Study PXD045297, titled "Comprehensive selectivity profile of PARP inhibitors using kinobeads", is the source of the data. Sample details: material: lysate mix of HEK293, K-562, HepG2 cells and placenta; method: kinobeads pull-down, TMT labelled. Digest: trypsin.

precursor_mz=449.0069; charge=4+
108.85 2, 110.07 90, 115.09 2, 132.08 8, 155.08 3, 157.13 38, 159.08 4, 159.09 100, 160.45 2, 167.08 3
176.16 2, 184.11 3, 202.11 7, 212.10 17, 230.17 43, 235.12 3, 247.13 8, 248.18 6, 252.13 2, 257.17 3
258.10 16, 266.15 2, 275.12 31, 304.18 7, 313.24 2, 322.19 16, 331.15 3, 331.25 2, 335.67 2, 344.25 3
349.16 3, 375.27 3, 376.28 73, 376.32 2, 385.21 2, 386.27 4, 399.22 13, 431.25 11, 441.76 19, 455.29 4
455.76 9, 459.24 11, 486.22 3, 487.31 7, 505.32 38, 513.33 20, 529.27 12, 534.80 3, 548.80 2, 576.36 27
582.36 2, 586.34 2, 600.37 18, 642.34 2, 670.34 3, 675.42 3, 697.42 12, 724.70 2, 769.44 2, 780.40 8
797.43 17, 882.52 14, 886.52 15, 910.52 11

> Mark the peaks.
y1 376.28, y2 513.33, y2++ 257.17, y3 600.37, y4 697.42, b1 386.27, b5 797.43, b5++ 399.22, b6 910.52, b6++ 455.76, b7++ 548.80, y3-H2O 582.36, b2-NH3 529.27, b5-NH3 780.40, a5 769.44, a6 882.52, internal PG 155.08, internal PPG 252.13, H immonium 110.07, W immonium 159.09, intact tag 230.17

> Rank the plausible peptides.
[+229.1629]-RC[+57.0215]PPGIWPSHK[+229.1629] [99%]

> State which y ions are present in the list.
y1, y2, y3 and y4.

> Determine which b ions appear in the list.
b1, b5, b6 and b7.

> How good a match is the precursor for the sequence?
Calculation gives m/z 449.0066, hence an error of +0.7 ppm.

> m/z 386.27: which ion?
The signal at m/z 386.27 is annotated b1: the first residue (R), charge 1+.